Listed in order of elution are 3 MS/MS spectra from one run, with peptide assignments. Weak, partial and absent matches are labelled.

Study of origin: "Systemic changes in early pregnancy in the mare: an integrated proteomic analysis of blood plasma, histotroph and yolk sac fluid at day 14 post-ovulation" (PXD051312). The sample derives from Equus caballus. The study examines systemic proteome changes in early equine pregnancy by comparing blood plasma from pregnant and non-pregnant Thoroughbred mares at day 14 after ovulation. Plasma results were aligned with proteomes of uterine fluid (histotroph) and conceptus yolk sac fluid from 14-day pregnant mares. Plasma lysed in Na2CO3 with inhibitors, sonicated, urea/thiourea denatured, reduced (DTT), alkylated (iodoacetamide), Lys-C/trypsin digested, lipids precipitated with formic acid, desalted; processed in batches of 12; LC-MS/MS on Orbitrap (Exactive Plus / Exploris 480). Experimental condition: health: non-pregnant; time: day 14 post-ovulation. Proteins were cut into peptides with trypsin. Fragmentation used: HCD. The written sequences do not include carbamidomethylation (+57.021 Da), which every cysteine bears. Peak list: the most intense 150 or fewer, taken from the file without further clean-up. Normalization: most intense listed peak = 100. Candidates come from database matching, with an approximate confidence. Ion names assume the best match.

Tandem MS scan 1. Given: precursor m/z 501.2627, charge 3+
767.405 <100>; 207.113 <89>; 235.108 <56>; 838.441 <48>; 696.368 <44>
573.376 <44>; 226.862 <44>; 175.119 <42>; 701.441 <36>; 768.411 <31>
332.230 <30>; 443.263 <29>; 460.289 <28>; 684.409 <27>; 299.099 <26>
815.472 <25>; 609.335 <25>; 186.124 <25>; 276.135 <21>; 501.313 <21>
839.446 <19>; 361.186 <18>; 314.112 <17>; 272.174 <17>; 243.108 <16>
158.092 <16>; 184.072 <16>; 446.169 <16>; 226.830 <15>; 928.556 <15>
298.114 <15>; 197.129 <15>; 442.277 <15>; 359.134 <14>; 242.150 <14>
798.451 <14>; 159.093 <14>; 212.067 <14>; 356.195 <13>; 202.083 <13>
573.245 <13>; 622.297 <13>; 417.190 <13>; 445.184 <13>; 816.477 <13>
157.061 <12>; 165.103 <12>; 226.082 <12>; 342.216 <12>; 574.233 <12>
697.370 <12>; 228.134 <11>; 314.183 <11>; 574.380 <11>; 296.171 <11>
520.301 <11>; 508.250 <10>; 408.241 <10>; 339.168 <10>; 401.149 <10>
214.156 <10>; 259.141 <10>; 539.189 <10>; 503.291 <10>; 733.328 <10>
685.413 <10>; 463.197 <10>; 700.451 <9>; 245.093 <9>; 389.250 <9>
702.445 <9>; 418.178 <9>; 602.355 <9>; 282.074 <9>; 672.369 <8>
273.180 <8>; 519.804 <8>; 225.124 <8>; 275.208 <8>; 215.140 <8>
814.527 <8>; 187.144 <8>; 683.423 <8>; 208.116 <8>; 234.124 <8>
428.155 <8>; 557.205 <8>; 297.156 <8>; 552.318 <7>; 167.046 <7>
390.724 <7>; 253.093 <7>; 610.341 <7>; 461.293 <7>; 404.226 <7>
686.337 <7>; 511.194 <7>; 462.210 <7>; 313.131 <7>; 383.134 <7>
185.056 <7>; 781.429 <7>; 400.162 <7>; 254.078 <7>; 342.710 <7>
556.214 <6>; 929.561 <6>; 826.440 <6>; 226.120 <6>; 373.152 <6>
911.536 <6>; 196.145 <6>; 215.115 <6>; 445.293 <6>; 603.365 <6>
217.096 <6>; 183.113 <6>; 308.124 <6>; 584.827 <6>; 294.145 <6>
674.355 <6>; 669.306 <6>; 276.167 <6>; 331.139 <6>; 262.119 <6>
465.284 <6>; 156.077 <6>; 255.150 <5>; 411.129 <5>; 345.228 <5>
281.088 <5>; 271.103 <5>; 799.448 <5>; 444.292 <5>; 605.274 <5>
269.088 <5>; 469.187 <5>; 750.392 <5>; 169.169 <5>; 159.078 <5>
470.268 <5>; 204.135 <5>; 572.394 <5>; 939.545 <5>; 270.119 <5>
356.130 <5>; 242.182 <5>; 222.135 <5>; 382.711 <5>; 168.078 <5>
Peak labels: 275.21 -> y2, 332.23 -> y3, 460.29 -> y4, 573.38 -> y5, 701.44 -> y6, 815.47 -> y7, 408.24 -> y7++, 928.56 -> y8, 520.30 -> y9++, 202.08 -> b2, 463.20 -> b4, 574.23 -> b5, 442.28 -> y4-H2O, 443.26 -> y4-NH3, 222.14 -> y4-NH3++, 684.41 -> y6-NH3, 342.71 -> y6-NH3++, 798.45 -> y7-NH3, 911.54 -> y8-NH3, 184.07 -> b2-H2O, 185.06 -> b2-NH3, 298.11 -> b3-H2O, 299.10 -> b3-NH3, 445.18 -> b4-H2O, 446.17 -> b4-NH3, 556.21 -> b5-H2O, 557.21 -> b5-NH3, 669.31 -> b6-H2O, 314.18 -> internal QGK, 339.17 -> internal Q(-nh3)LN, 356.20 -> internal LNQ, 373.15 -> internal NFQ(-nh3), 461.29 -> y4 13C, 574.38 -> y5 13C, 685.41 -> y6-NH3 13C, 702.45 -> y6 13C, 799.45 -> y7-NH3 13C, 816.48 -> y7 13C, 929.56 -> y8 13C
Hits: {"NSNFQ(-nh3)LNQLQGKK": "55%", "NSN(-nh3)FQLNQLQGKK": "15%", "none of these": "30%"}

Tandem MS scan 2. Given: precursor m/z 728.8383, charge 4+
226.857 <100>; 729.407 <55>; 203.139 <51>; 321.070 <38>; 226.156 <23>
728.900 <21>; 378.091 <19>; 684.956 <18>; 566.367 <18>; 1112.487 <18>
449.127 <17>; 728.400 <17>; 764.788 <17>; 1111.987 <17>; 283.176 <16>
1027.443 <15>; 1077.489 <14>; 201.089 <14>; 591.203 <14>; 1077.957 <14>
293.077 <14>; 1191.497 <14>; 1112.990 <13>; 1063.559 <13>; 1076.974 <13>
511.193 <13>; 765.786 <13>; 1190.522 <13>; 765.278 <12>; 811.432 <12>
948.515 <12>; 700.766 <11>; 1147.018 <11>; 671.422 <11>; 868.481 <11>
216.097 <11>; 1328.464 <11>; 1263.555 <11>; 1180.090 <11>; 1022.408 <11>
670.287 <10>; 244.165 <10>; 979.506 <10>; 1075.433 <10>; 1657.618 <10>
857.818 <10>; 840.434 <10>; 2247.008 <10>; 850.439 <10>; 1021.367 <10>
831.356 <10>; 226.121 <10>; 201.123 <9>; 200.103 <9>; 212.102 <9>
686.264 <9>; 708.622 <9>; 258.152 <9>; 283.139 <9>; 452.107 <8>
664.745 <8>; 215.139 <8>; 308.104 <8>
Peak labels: 203.14 -> y2, 321.07 -> b2, 378.09 -> b3, 449.13 -> b4, 1021.37 -> b9, 511.19 -> b9++, 591.20 -> b10++, 1328.46 -> b11, 664.75 -> b11++, 764.79 -> b13++, 1657.62 -> b14, 857.82 -> b15++, 684.96 -> b18+++, 1111.99 -> b20++, 1190.52 -> b22-NH3++, 293.08 -> a2, 283.18 -> internal GPK, 1112.49 -> b20++ 13C, 1112.99 -> b20++ 13C2
Hits: {"CCGAEDKEACFAEEGPKLVASSQLALA selected as M+1": "90%"}
Explained intensity: 34% | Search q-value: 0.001 | Source protein: Albumin (ALB, A0A3Q2I2E9) | Protein's organism: Equus caballus

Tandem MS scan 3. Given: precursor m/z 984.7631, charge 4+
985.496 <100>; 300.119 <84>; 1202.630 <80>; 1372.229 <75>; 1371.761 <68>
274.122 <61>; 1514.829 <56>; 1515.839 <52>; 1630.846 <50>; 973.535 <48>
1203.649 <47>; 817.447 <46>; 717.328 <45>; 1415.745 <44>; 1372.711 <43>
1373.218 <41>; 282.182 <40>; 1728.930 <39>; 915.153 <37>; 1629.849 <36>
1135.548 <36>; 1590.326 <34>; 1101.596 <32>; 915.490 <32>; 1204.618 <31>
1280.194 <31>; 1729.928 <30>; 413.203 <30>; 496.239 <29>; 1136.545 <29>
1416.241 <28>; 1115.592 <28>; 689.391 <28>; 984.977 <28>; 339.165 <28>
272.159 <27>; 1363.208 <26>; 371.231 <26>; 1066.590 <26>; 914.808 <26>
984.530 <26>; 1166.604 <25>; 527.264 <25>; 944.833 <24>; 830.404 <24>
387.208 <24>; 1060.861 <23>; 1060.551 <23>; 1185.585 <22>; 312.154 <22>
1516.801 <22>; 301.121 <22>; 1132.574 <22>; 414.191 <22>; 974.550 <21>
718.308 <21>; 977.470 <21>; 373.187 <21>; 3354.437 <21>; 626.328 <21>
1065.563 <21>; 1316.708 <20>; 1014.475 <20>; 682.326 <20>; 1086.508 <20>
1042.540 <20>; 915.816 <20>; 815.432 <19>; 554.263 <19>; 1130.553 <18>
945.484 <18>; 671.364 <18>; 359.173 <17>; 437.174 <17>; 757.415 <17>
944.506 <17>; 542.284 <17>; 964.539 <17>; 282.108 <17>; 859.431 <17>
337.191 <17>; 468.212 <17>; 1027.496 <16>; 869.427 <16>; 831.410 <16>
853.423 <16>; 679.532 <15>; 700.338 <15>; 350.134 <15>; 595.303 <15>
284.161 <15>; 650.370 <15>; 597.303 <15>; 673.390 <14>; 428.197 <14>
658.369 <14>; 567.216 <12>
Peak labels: 689.39 -> y6, 817.45 -> y7, 973.54 -> y9, 1101.60 -> y10, 1202.63 -> y11, 658.37 -> y12++, 1514.83 -> y15, 1629.85 -> y16, 815.43 -> y16++, 1728.93 -> y17, 1065.56 -> y20++, 914.81 -> y26+++, 272.16 -> b3, 371.23 -> b4, 757.42 -> b7, 1363.21 -> y26-NH3++, 626.33 -> b6-H2O, 282.11 -> internal PSD-H2O, 300.12 -> internal PSD, 350.13 -> internal SDF, 359.17 -> internal VVC, 373.19 -> internal VCL, 413.20 -> internal PSDL, 301.12 -> internal PSD 13C, 1515.84 -> y15 13C, 1630.85 -> y16 13C, 1729.93 -> y17 13C
Hits: {"ATVVCLISDFSPSDLTVSWKVN(deam)GAAITQGVQTTRPSK selected as M+1": "90%"}
Explained intensity: 33% | Source protein: Immmunoglobulin lambda light chain variable region (IGL, A0A0A1E487) | Protein's organism: Equus caballus